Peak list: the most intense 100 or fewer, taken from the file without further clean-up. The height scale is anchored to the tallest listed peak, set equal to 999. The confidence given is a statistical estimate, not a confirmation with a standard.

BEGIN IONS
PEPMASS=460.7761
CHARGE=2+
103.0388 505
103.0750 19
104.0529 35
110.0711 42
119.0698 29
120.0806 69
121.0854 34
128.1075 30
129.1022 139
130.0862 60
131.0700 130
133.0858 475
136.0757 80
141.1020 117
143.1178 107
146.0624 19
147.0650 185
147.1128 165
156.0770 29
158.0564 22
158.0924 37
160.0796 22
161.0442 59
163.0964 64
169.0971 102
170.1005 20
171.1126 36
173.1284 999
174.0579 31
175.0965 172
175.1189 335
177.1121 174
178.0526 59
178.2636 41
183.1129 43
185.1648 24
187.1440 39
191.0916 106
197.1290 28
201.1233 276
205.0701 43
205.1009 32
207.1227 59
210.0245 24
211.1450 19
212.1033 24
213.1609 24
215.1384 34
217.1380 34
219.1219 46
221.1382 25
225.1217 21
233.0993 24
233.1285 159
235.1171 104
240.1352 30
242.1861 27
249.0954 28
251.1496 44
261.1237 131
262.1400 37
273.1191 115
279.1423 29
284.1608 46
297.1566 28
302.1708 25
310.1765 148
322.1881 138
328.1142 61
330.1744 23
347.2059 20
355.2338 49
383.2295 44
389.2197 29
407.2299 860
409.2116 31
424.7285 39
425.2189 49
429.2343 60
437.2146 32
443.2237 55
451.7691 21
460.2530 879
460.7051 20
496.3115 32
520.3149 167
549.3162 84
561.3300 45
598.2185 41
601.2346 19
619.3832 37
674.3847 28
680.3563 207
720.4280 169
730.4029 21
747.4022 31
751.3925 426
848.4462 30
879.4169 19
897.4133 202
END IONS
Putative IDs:
1. SLTVIPYK, secure
Mods: none
Chemical formula: C44H73N9O12
Calculated mass: 919.5379 Da
Bond coverage: 6 of 7
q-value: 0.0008
From protein: Nucleolar protein 11 (Nol11, Q8BJW5)
Observed mass: 919.538 Da
Peak labels:
129.1022 → y1-H2O
130.0862 → y1-NH3
136.0757 → immonium Y
147.1128 → y1
173.1284 → a2
183.1129 → b2-H2O
201.1233 → b2
284.1608 → b3-H2O
302.1708 → b3
310.1765 → y2
383.2295 → b4-H2O
389.2197 → y3-H2O
407.2299 → y3
451.7691 → prec-H2O^2
496.3115 → b5-H2O
520.3149 → y4
619.3832 → y5
720.4280 → y6

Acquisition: The sample material stems from Mus musculus. Conditions of this sample: strain: EGFP-SSC cell line; material: spermatogonial stem cell lysate; time: 48 h differentiation co-culture; extract: biotin-streptavidin peptide pull-down, on-bead digest. Proteins were digested with trypsin. The instrument used was Orbitrap Fusion Lumos. Peaks come from MaxQuant's processed lists, in which most multiply charged fragments are given as 1+.